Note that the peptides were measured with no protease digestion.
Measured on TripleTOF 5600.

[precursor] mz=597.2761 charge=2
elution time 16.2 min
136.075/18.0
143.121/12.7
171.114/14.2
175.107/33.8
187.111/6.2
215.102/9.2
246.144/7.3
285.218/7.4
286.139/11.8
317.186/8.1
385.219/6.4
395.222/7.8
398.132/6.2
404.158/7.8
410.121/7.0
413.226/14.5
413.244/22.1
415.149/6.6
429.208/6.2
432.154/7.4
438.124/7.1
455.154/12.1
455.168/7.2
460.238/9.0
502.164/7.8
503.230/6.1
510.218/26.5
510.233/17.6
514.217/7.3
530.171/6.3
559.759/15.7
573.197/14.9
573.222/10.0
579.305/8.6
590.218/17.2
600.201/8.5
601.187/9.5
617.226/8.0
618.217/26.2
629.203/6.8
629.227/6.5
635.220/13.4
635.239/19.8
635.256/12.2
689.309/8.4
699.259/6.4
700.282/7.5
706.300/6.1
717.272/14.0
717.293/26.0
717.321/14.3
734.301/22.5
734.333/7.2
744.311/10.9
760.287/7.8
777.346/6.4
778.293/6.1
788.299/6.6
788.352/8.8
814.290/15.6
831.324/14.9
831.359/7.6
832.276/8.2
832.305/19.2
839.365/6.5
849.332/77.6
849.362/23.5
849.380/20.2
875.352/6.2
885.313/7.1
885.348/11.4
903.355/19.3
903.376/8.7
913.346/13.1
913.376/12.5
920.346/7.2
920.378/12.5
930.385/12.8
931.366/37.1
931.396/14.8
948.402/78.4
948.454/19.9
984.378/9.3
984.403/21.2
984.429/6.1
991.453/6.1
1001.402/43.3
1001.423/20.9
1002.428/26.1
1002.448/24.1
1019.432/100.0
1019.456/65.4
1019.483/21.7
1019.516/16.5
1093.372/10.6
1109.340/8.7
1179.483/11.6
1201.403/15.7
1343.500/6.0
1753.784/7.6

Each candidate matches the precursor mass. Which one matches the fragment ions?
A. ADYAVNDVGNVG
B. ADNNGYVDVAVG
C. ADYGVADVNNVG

(B)
Matched fragment ions of the b and y series: 2 for A, 8 for B and 2 for C.

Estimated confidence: firm
Labelled peaks:
m/z 1019.432: b10
m/z 948.402: b9
m/z 849.332: b8
m/z 931.366: b9-17
m/z 175.107: y2
m/z 618.217: b6-17
m/z 1002.428: b10-18+i
m/z 734.301: b7
m/z 1001.423: b10-18
m/z 635.239: b6
m/z 832.305: b8-17
m/z 136.075: Y immonium
m/z 831.324: b8-18
m/z 931.396: b9-18+i
m/z 930.385: b9-18
m/z 455.154: b5-17
m/z 286.139: int. DVA
m/z 460.238: y5
m/z 617.226: b6-18
m/z 246.144: y3
m/z 398.132: b4-17